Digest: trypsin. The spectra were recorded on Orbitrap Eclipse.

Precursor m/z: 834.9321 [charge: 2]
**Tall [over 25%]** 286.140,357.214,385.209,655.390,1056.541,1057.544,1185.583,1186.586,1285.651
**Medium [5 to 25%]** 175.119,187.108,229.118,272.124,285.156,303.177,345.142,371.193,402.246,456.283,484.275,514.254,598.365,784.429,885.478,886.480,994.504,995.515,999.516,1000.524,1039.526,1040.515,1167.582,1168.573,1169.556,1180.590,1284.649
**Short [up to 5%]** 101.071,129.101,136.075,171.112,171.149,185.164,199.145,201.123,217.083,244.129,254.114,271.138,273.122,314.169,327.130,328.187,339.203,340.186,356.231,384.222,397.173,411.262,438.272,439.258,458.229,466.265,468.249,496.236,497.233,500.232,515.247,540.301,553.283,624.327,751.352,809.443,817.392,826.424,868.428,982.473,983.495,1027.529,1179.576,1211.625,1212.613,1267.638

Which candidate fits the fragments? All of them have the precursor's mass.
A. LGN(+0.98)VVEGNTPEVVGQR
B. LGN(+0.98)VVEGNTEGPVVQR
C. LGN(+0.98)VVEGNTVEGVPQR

LGN(+0.98)VVEGNTEGPVVQR (B).

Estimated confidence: 0.99
Fragment ions: 175.119: y1 | 303.177: y2 | 402.246: y3 | 598.365: y5 | 655.390: y6 | 784.429: y7 | 885.478: y8 | 999.516: y9 | 1056.541: y10 | 1185.583: y11 | 1284.649: y12 | 171.112: b2 | 286.140: b3 | 385.209: b4 | 484.275: b5 | 1167.582: y11-H2O | 466.265: b5-H2O | 357.214: a4 | 456.283: a5 | 826.424: precursor-NH3++ | 171.149: internal VV-CO | 199.145: internal VV | 201.123: internal VE-CO | 229.118: internal VE | 272.124: internal GN(+0.98)V | 314.169: internal N(+0.98)VV | 327.130: internal NTE-H2O | 328.187: internal VVE | 345.142: internal NTE | 371.193: internal GN(+0.98)VV | 101.071: immonium Q | 886.480: y8 M+1 | 1000.524: y9 M+1